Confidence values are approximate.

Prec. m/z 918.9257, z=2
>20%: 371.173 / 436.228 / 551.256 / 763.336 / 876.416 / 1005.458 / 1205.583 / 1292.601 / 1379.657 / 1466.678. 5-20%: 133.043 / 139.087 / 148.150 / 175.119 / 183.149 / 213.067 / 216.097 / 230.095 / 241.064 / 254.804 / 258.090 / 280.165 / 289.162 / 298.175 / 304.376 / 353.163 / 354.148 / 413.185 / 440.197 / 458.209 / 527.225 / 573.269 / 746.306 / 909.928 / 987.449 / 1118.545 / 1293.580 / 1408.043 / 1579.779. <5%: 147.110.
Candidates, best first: {"C(+57.02)PLSSSSLEIPDDFGGR": "near certain, 99%"}
Modified residues: carbamidomethylation on C1; Molecular formula: C77H121N21O29S; Theoretical neutral mass: 1835.8360 Da; Bonds covered: 13 of 16; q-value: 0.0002; Neutral mass: 1835.837 Da; Residues whose order the peaks leave open: C1-P2, P11-D12
Interpreted peaks:
763.34 → y7
371.17 → b3
436.23 → y4
1466.68 → y14
1379.66 → y13
1005.46 → y9
551.26 → y5
876.42 → y8
1292.60 → y12
1205.58 → y11
458.21 → b4
258.09 → b2
1118.55 → y10
1579.78 → y15
133.04 → a1
289.16 → y3
746.31 → y7-NH3
230.10 → a2
175.12 → y1
440.20 → b4-H2O
298.18 → int PLS
527.23 → b5-H2O
353.16 → b3-H2O
909.93 → p-H2O^2+
987.45 → y9-H2O
280.17 → int PLS-H2O

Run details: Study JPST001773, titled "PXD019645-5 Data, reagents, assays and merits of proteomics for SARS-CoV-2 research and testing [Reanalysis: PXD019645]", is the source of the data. For digestion, trypsin was used. Analysis was carried out on Orbitrap Fusion Lumos.